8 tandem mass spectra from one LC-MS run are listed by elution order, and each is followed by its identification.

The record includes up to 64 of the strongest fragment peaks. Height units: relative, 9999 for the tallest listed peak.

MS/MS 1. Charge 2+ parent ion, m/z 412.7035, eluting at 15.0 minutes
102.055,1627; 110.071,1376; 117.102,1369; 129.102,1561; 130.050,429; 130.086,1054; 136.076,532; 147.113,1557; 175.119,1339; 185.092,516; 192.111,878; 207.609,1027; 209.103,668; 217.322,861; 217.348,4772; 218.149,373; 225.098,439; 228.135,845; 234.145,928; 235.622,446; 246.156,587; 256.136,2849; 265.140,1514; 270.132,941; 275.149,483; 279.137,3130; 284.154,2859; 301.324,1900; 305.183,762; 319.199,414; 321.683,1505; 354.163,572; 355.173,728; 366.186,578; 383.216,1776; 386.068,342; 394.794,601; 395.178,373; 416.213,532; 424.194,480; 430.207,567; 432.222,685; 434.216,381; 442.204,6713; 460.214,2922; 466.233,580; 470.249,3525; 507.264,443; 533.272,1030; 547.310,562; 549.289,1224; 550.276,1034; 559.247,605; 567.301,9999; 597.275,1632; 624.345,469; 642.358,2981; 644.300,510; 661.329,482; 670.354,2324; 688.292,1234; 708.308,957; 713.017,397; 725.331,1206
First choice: VQMM[Oxidation]TAK
Chance of being right: 85%
Next best: VQM[Oxidation]MTAK 5%
Modified residues: oxidation on M4
Calculated monoisotopic mass: 823.3932 Da
Bond coverage: 6 of 6
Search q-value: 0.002
Measured neutral mass: 823.392 Da
Termini: one end was not made by the enzyme
Order not shown by the fragments: none
Annotated peaks (first sequence):
102.055,1627 <unknown>; 110.071,1376 <unknown>; 117.102,1369 <unknown>; 129.102,1561 <y1-H2O>; 130.050,429 <unknown>; 130.086,1054 <y1-NH3>; 136.076,532 <unknown>; 147.113,1557 <y1>; 175.119,1339 <unknown>; 185.092,516 <unknown>; 192.111,878 <unknown>; 207.609,1027 <unknown>; 209.103,668 <unknown>; 217.322,861 <unknown>; 217.348,4772 <unknown>; 218.149,373 <y2>; 225.098,439 <unknown>; 228.135,845 <b2>; 234.145,928 <unknown>; 235.622,446 <unknown>; 246.156,587 <unknown>; 256.136,2849 <unknown>; 265.140,1514 <unknown>; 270.132,941 <unknown>; 275.149,483 <unknown>; 279.137,3130 <unknown>; 284.154,2859 <unknown>; 301.324,1900 <unknown>; 305.183,762 <unknown>; 319.199,414 <y3>; 321.683,1505 <unknown>; 354.163,572 <y6-H2O 2+>; 355.173,728 <unknown>; 366.186,578 <unknown>; 383.216,1776 <unknown>; 386.068,342 <unknown>; 394.794,601 <unknown>; 395.178,373 <unknown>; 416.213,532 <unknown>; 424.194,480 <unknown>; 430.207,567 <unknown>; 432.222,685 <unknown>; 434.216,381 <unknown>; 442.204,6713 <unknown>; 460.214,2922 <unknown>; 466.233,580 <y4>; 470.249,3525 <unknown>; 507.264,443 <unknown>; 533.272,1030 <y5-CH4SO>; 547.310,562 <unknown>; 549.289,1224 <unknown>; 550.276,1034 <unknown>; 559.247,605 <unknown>; 567.301,9999 <unknown>; 597.275,1632 <y5>; 624.345,469 <unknown>; 642.358,2981 <unknown>; 644.300,510 <unknown>; 661.329,482 <y6-CH4SO>; 670.354,2324 <unknown>; 688.292,1234 <unknown>; 708.308,957 <y6-NH3>; 713.017,397 <unknown>; 725.331,1206 <y6>

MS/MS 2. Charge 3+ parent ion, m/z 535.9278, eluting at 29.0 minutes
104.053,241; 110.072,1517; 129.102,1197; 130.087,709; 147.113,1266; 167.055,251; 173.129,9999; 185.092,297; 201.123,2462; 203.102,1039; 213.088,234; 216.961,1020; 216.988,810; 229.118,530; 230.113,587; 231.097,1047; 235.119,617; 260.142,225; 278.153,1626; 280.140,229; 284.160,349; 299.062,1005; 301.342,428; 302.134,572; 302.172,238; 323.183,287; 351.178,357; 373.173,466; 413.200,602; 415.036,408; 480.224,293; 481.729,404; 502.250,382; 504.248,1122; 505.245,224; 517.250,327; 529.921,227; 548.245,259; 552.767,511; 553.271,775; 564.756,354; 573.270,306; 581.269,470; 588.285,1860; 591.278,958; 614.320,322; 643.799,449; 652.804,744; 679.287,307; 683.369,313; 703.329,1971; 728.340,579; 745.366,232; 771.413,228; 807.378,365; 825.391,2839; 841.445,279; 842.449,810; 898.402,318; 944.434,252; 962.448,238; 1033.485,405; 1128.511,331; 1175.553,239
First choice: SLTEAAAHPHSPEMK
Chance of being right: 99%
Modified residues: none
Calculated monoisotopic mass: 1604.7617 Da
Bond coverage: 12 of 14
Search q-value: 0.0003
Measured neutral mass: 1604.762 Da
Termini: one end was not made by the enzyme
Order not shown by the fragments: S1-L2, P12-E13
Annotated peaks:
104.053,241 <immonium M>; 110.072,1517 <immonium H>; 129.102,1197 <y1-H2O>; 130.087,709 <y1-NH3>; 147.113,1266 <y1>; 167.055,251 <unknown>; 173.129,9999 <a2>; 185.092,297 <int(SP)>; 201.123,2462 <b2>; 203.102,1039 <int(TE-CO)>; 213.088,234 <int(TE-H2O)>; 216.961,1020 <unknown>; 216.988,810 <unknown>; 229.118,530 <unknown>; 230.113,587 <unknown>; 231.097,1047 <int(TE)>; 235.119,617 <int(HP)>; 260.142,225 <y2-H2O>; 278.153,1626 <y2>; 280.140,229 <int(AAH)>; 284.160,349 <b3-H2O>; 299.062,1005 <unknown>; 301.342,428 <unknown>; 302.134,572 <int(TEA)>; 302.172,238 <b3>; 323.183,287 <unknown>; 351.178,357 <int(AAAH)>; 373.173,466 <int(TEAA)>; 413.200,602 <y7 2+>; 415.036,408 <unknown>; 480.224,293 <unknown>; 481.729,404 <y8 2+>; 502.250,382 <b5>; 504.248,1122 <y4>; 505.245,224 <unknown>; 517.250,327 <y9 2+>; 529.921,227 <precursor-H2O 3+>; 548.245,259 <int(PHSPE)>; 552.767,511 <y10 2+>; 553.271,775 <unknown>; 564.756,354 <unknown>; 573.270,306 <y5-H2O>; 581.269,470 <unknown>; 588.285,1860 <y11 2+>; 591.278,958 <y5>; 614.320,322 <unknown>; 643.799,449 <y12-H2O 2+>; 652.804,744 <y12 2+>; 679.287,307 <int(PHSPEM)>; 683.369,313 <unknown>; 703.329,1971 <y13 2+>; 728.340,579 <y6>; 745.366,232 <unknown>; 771.413,228 <unknown>; 807.378,365 <y7-H2O>; 825.391,2839 <y7>; 841.445,279 <unknown>; 842.449,810 <unknown>; 898.402,318 <unknown>; 944.434,252 <y8-H2O>; 962.448,238 <y8>; 1033.485,405 <y9>; 1128.511,331 <unknown>; 1175.553,239 <y11>

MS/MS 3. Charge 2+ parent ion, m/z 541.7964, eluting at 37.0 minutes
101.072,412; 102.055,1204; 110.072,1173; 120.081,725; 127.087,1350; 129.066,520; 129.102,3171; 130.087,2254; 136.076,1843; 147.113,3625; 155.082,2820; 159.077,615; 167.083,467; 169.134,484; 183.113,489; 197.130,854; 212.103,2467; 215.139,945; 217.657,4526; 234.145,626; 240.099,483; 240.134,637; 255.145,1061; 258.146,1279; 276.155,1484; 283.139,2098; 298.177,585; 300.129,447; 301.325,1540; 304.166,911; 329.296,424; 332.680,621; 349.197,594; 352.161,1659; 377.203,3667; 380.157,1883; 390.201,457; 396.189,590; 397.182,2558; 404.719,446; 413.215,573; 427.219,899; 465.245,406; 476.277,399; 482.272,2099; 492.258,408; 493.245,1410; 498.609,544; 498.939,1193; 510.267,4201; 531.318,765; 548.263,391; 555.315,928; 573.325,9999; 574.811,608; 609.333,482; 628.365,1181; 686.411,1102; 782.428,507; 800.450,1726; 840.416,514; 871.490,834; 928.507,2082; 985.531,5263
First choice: PGGANIPVTEK
Chance of being right: 99%
Modified residues: none
Calculated monoisotopic mass: 1081.5768 Da
Bond coverage: 10 of 10
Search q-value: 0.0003
Measured neutral mass: 1081.578 Da
Order not shown by the fragments: none
Annotated peaks:
101.072,412 <int(GA-CO)>; 102.055,1204 <immonium E>; 110.072,1173 <unknown>; 120.081,725 <unknown>; 127.087,1350 <a2>; 129.066,520 <int(GA)>; 129.102,3171 <y1-H2O>; 130.087,2254 <y1-NH3>; 136.076,1843 <unknown>; 147.113,3625 <y1>; 155.082,2820 <b2>; 159.077,615 <unknown>; 167.083,467 <unknown>; 169.134,484 <int(PV-CO)>; 183.113,489 <unknown>; 197.130,854 <int(PV)>; 212.103,2467 <b3>; 215.139,945 <unknown>; 217.657,4526 <unknown>; 234.145,626 <unknown>; 240.099,483 <unknown>; 240.134,637 <unknown>; 255.145,1061 <a4>; 258.146,1279 <y2-H2O>; 276.155,1484 <y2>; 283.139,2098 <b4>; 298.177,585 <int(PVT)>; 300.129,447 <int(GGAN)>; 301.325,1540 <unknown>; 304.166,911 <unknown>; 329.296,424 <unknown>; 332.680,621 <unknown>; 349.197,594 <unknown>; 352.161,1659 <unknown>; 377.203,3667 <y3>; 380.157,1883 <b5-NH3>; 390.201,457 <unknown>; 396.189,590 <unknown>; 397.182,2558 <b5>; 404.719,446 <unknown>; 413.215,573 <unknown>; 427.219,899 <int(PVTE)>; 465.245,406 <unknown>; 476.277,399 <y4>; 482.272,2099 <a6>; 492.258,408 <b6-H2O>; 493.245,1410 <b6-NH3>; 498.609,544 <unknown>; 498.939,1193 <unknown>; 510.267,4201 <b6>; 531.318,765 <unknown>; 548.263,391 <unknown>; 555.315,928 <y5-H2O>; 573.325,9999 <y5>; 574.811,608 <unknown>; 609.333,482 <unknown>; 628.365,1181 <unknown>; 686.411,1102 <y6>; 782.428,507 <unknown>; 800.450,1726 <y7>; 840.416,514 <unknown>; 871.490,834 <y8>; 928.507,2082 <y9>; 985.531,5263 <y10>

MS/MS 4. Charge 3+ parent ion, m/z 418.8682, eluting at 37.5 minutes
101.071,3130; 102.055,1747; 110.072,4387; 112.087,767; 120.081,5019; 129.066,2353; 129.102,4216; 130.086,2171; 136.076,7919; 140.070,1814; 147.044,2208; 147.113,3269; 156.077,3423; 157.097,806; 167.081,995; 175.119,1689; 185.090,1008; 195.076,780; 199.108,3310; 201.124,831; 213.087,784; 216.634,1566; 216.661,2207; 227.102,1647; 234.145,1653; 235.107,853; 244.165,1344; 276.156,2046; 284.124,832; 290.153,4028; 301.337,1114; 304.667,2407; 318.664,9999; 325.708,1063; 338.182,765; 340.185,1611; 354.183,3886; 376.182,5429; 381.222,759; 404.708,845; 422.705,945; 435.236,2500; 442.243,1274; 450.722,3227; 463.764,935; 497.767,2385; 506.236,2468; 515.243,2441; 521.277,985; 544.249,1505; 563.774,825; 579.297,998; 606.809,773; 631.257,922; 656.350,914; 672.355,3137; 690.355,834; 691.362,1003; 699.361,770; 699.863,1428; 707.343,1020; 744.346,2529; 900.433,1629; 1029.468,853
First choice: GAPEGVIDRCTH
Chance of being right: 99%
Modified residues: none
Calculated monoisotopic mass: 1253.5823 Da
Bond coverage: 6 of 11
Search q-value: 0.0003
Measured neutral mass: 1253.583 Da
Termini: one end was not made by the enzyme
Order not shown by the fragments: G1-A2, G5-V6, D8-T11
Annotated peaks:
101.071,3130 <a2>; 102.055,1747 <immonium E>; 110.072,4387 <immonium H>; 112.087,767 <immonium R-NH3>; 120.081,5019 <unknown>; 129.066,2353 <b2>; 129.102,4216 <unknown>; 130.086,2171 <unknown>; 136.076,7919 <unknown>; 140.070,1814 <unknown>; 147.044,2208 <unknown>; 147.113,3269 <unknown>; 156.077,3423 <y1>; 157.097,806 <unknown>; 167.081,995 <unknown>; 175.119,1689 <unknown>; 185.090,1008 <unknown>; 195.076,780 <unknown>; 199.108,3310 <unknown>; 201.124,831 <unknown>; 213.087,784 <unknown>; 216.634,1566 <unknown>; 216.661,2207 <unknown>; 227.102,1647 <unknown>; 234.145,1653 <unknown>; 235.107,853 <unknown>; 244.165,1344 <unknown>; 276.156,2046 <unknown>; 284.124,832 <int(PEG)>; 290.153,4028 <unknown>; 301.337,1114 <unknown>; 304.667,2407 <unknown>; 318.664,9999 <unknown>; 325.708,1063 <unknown>; 338.182,765 <unknown>; 340.185,1611 <unknown>; 354.183,3886 <unknown>; 376.182,5429 <y10 3+>; 381.222,759 <unknown>; 404.708,845 <unknown>; 422.705,945 <unknown>; 435.236,2500 <unknown>; 442.243,1274 <unknown>; 450.722,3227 <y8 2+>; 463.764,935 <unknown>; 497.767,2385 <unknown>; 506.236,2468 <y9-H2O 2+>; 515.243,2441 <y9 2+>; 521.277,985 <unknown>; 544.249,1505 <unknown>; 563.774,825 <y10 2+>; 579.297,998 <unknown>; 606.809,773 <unknown>; 631.257,922 <y5>; 656.350,914 <unknown>; 672.355,3137 <unknown>; 690.355,834 <unknown>; 691.362,1003 <unknown>; 699.361,770 <unknown>; 699.863,1428 <unknown>; 707.343,1020 <unknown>; 744.346,2529 <y6>; 900.433,1629 <y8>; 1029.468,853 <unknown>

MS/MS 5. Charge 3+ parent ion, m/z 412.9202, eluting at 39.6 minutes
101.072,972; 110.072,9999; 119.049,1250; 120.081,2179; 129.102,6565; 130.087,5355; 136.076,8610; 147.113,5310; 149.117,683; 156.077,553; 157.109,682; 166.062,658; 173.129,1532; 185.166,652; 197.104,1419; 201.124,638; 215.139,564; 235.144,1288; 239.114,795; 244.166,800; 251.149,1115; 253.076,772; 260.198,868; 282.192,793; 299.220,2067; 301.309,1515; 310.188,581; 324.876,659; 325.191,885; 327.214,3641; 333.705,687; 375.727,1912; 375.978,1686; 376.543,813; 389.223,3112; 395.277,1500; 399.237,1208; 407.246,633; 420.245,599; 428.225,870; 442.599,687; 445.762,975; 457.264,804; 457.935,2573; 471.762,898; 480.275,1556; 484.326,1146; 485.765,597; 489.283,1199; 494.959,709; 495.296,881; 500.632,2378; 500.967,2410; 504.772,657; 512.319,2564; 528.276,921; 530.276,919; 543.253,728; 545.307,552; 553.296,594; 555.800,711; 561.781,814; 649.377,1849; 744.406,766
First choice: REIIHQLSIK
Chance of being right: 99%
Modified residues: none
Calculated monoisotopic mass: 1235.7350 Da
Bond coverage: 7 of 9
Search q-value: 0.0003
Measured neutral mass: 1235.739 Da
Order not shown by the fragments: R1-I3
Annotated peaks:
101.072,972 <immonium Q>; 110.072,9999 <immonium H>; 119.049,1250 <unknown>; 120.081,2179 <unknown>; 129.102,6565 <y1-H2O>; 130.087,5355 <y1-NH3>; 136.076,8610 <unknown>; 147.113,5310 <y1>; 149.117,683 <unknown>; 156.077,553 <unknown>; 157.109,682 <unknown>; 166.062,658 <unknown>; 173.129,1532 <unknown>; 185.166,652 <unknown>; 197.104,1419 <unknown>; 201.124,638 <unknown>; 215.139,564 <unknown>; 235.144,1288 <unknown>; 239.114,795 <unknown>; 244.166,800 <unknown>; 251.149,1115 <unknown>; 253.076,772 <unknown>; 260.198,868 <y2>; 282.192,793 <unknown>; 299.220,2067 <unknown>; 301.309,1515 <unknown>; 310.188,581 <unknown>; 324.876,659 <unknown>; 325.191,885 <b5 2+>; 327.214,3641 <unknown>; 333.705,687 <unknown>; 375.727,1912 <unknown>; 375.978,1686 <unknown>; 376.543,813 <unknown>; 389.223,3112 <b6 2+>; 395.277,1500 <unknown>; 399.237,1208 <b3>; 407.246,633 <precursor-NH3 3+>; 420.245,599 <unknown>; 428.225,870 <unknown>; 442.599,687 <unknown>; 445.762,975 <b7 2+>; 457.264,804 <unknown>; 457.935,2573 <unknown>; 471.762,898 <unknown>; 480.275,1556 <b8-H2O 2+>; 484.326,1146 <a4>; 485.765,597 <unknown>; 489.283,1199 <b8 2+>; 494.959,709 <unknown>; 495.296,881 <b4-NH3>; 500.632,2378 <unknown>; 500.967,2410 <unknown>; 504.772,657 <unknown>; 512.319,2564 <b4>; 528.276,921 <unknown>; 530.276,919 <unknown>; 543.253,728 <unknown>; 545.307,552 <unknown>; 553.296,594 <unknown>; 555.800,711 <unknown>; 561.781,814 <unknown>; 649.377,1849 <b5>; 744.406,766 <unknown>

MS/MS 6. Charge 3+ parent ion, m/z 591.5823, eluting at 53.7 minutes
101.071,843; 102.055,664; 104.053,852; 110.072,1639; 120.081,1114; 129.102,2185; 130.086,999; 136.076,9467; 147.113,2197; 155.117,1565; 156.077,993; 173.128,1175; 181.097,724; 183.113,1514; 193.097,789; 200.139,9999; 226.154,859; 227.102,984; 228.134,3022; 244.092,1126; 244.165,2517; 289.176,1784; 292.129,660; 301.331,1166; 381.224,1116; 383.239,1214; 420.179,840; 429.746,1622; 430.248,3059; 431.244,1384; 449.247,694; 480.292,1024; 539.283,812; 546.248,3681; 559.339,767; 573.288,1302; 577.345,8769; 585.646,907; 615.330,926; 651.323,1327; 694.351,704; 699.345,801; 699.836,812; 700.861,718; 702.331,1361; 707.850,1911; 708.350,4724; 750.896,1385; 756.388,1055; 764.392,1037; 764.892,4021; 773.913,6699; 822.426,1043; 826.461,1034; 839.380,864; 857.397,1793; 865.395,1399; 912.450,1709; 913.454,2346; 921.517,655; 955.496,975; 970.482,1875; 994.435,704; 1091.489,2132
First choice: SGYQDMPEYENFRH
Chance of being right: 90%
Modified residues: none
Calculated monoisotopic mass: 1771.7260 Da
Bond coverage: 6 of 13
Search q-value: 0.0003
Measured neutral mass: 1771.725 Da
Termini: one end was not made by the enzyme
Order not shown by the fragments: S1-M6, N11-R13
Annotated peaks:
101.071,843 <immonium Q>; 102.055,664 <immonium E>; 104.053,852 <immonium M>; 110.072,1639 <immonium H>; 120.081,1114 <immonium F>; 129.102,2185 <unknown>; 130.086,999 <unknown>; 136.076,9467 <immonium Y>; 147.113,2197 <unknown>; 155.117,1565 <unknown>; 156.077,993 <y1>; 173.128,1175 <unknown>; 181.097,724 <unknown>; 183.113,1514 <unknown>; 193.097,789 <unknown>; 200.139,9999 <unknown>; 226.154,859 <unknown>; 227.102,984 <unknown>; 228.134,3022 <unknown>; 244.092,1126 <unknown>; 244.165,2517 <unknown>; 289.176,1784 <unknown>; 292.129,660 <unknown>; 301.331,1166 <unknown>; 381.224,1116 <unknown>; 383.239,1214 <unknown>; 420.179,840 <unknown>; 429.746,1622 <unknown>; 430.248,3059 <unknown>; 431.244,1384 <unknown>; 449.247,694 <unknown>; 480.292,1024 <unknown>; 539.283,812 <unknown>; 546.248,3681 <y8 2+>; 559.339,767 <unknown>; 573.288,1302 <y4>; 577.345,8769 <unknown>; 585.646,907 <unknown>; 615.330,926 <unknown>; 651.323,1327 <unknown>; 694.351,704 <unknown>; 699.345,801 <unknown>; 699.836,812 <unknown>; 700.861,718 <unknown>; 702.331,1361 <y5>; 707.850,1911 <unknown>; 708.350,4724 <unknown>; 750.896,1385 <unknown>; 756.388,1055 <unknown>; 764.392,1037 <unknown>; 764.892,4021 <unknown>; 773.913,6699 <unknown>; 822.426,1043 <unknown>; 826.461,1034 <unknown>; 839.380,864 <unknown>; 857.397,1793 <unknown>; 865.395,1399 <y6>; 912.450,1709 <unknown>; 913.454,2346 <unknown>; 921.517,655 <unknown>; 955.496,975 <unknown>; 970.482,1875 <unknown>; 994.435,704 <y7>; 1091.489,2132 <y8>

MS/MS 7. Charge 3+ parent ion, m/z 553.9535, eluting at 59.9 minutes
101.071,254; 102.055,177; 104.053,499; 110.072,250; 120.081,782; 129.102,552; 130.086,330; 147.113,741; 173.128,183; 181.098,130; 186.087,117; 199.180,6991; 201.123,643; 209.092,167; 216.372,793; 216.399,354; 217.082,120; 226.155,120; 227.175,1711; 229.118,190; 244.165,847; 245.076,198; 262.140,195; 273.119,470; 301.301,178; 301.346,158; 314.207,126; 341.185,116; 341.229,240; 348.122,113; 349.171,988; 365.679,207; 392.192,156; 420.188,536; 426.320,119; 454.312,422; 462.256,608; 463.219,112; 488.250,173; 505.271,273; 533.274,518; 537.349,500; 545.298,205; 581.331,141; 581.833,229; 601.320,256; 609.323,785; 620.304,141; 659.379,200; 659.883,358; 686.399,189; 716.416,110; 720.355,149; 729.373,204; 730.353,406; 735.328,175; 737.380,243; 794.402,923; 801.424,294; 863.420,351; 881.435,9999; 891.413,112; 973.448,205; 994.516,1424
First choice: RAILTMDEQEDLPK at M+1
Chance of being right: 90%
Modified residues: none
Calculated monoisotopic mass: 1657.8345 Da
Bond coverage: 8 of 13
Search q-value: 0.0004
Measured neutral mass: 1658.839 Da (M+1 peak)
Order not shown by the fragments: R1-I3, T5-M6, E10-L12
Annotated peaks:
101.071,254 <immonium Q>; 102.055,177 <immonium E>; 104.053,499 <immonium M>; 110.072,250 <unknown>; 120.081,782 <unknown>; 129.102,552 <y1-H2O>; 130.086,330 <y1-NH3>; 147.113,741 <y1>; 173.128,183 <unknown>; 181.098,130 <unknown>; 186.087,117 <unknown>; 199.180,6991 <unknown>; 201.123,643 <unknown>; 209.092,167 <unknown>; 216.372,793 <unknown>; 216.399,354 <unknown>; 217.082,120 <unknown>; 226.155,120 <y2-H2O>; 227.175,1711 <unknown>; 229.118,190 <unknown>; 244.165,847 <y2>; 245.076,198 <unknown>; 262.140,195 <unknown>; 273.119,470 <unknown>; 301.301,178 <unknown>; 301.346,158 <unknown>; 314.207,126 <unknown>; 341.185,116 <unknown>; 341.229,240 <b3>; 348.122,113 <unknown>; 349.171,988 <unknown>; 365.679,207 <unknown>; 392.192,156 <unknown>; 420.188,536 <unknown>; 426.320,119 <a4>; 454.312,422 <b4>; 462.256,608 <unknown>; 463.219,112 <unknown>; 488.250,173 <unknown>; 505.271,273 <unknown>; 533.274,518 <unknown>; 537.349,500 <b5-H2O>; 545.298,205 <unknown>; 581.331,141 <unknown>; 581.833,229 <unknown>; 601.320,256 <y5>; 609.323,785 <unknown>; 620.304,141 <unknown>; 659.379,200 <unknown>; 659.883,358 <unknown>; 686.399,189 <b6>; 716.416,110 <unknown>; 720.355,149 <unknown>; 729.373,204 <y6>; 730.353,406 <unknown>; 735.328,175 <unknown>; 737.380,243 <unknown>; 794.402,923 <unknown>; 801.424,294 <b7>; 863.420,351 <unknown>; 881.435,9999 <unknown>; 891.413,112 <unknown>; 973.448,205 <y8>; 994.516,1424 <unknown>

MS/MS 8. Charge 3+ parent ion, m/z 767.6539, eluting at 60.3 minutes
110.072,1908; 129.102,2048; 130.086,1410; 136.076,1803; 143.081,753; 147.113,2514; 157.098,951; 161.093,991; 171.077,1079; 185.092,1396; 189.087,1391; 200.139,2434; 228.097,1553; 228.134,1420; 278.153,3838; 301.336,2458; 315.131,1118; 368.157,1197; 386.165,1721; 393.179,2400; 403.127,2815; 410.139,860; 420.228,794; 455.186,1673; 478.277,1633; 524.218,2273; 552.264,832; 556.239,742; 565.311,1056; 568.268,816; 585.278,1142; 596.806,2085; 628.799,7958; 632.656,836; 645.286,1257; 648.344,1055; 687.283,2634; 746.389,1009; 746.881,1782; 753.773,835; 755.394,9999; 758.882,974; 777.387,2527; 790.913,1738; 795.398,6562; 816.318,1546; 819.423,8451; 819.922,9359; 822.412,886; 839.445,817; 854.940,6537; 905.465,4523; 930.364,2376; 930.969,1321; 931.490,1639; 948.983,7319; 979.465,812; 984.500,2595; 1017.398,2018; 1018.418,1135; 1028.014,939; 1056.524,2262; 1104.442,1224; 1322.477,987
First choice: NLLHSTEPSCDSSNEYMDMK
Chance of being right: 99%
Modified residues: none
Calculated monoisotopic mass: 2299.9395 Da
Bond coverage: 14 of 19
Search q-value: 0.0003
Measured neutral mass: 2299.940 Da
Order not shown by the fragments: N1-L2, L3-H4, T6-E7, P8-S9, C10-D11
Annotated peaks:
110.072,1908 <immonium H>; 129.102,2048 <y1-H2O>; 130.086,1410 <y1-NH3>; 136.076,1803 <immonium Y>; 143.081,753 <unknown>; 147.113,2514 <y1>; 157.098,951 <unknown>; 161.093,991 <unknown>; 171.077,1079 <unknown>; 185.092,1396 <unknown>; 189.087,1391 <unknown>; 200.139,2434 <a2>; 228.097,1553 <unknown>; 228.134,1420 <b2>; 278.153,3838 <y2>; 301.336,2458 <unknown>; 315.131,1118 <unknown>; 368.157,1197 <unknown>; 386.165,1721 <unknown>; 393.179,2400 <y3>; 403.127,2815 <int(PSCD)>; 410.139,860 <int(YMD)>; 420.228,794 <unknown>; 455.186,1673 <int(HSTE)>; 478.277,1633 <b4>; 524.218,2273 <y4>; 552.264,832 <unknown>; 556.239,742 <unknown>; 565.311,1056 <b5>; 568.268,816 <unknown>; 585.278,1142 <unknown>; 596.806,2085 <unknown>; 628.799,7958 <unknown>; 632.656,836 <unknown>; 645.286,1257 <unknown>; 648.344,1055 <b6-H2O>; 687.283,2634 <y5>; 746.389,1009 <unknown>; 746.881,1782 <unknown>; 753.773,835 <y13 2+>; 755.394,9999 <unknown>; 758.882,974 <unknown>; 777.387,2527 <b7-H2O>; 790.913,1738 <unknown>; 795.398,6562 <b7>; 816.318,1546 <y6>; 819.423,8451 <unknown>; 819.922,9359 <unknown>; 822.412,886 <unknown>; 839.445,817 <unknown>; 854.940,6537 <unknown>; 905.465,4523 <unknown>; 930.364,2376 <y7>; 930.969,1321 <unknown>; 931.490,1639 <unknown>; 948.983,7319 <unknown>; 979.465,812 <unknown>; 984.500,2595 <unknown>; 1017.398,2018 <y8>; 1018.418,1135 <unknown>; 1028.014,939 <unknown>; 1056.524,2262 <unknown>; 1104.442,1224 <y9>; 1322.477,987 <y11>

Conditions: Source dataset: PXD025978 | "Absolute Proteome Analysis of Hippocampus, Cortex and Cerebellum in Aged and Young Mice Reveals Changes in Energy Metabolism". The specimen is from Mus musculus. Proteins were proteolysed with trypsin. Instrument: Q Exactive HF; fragmentation: HCD.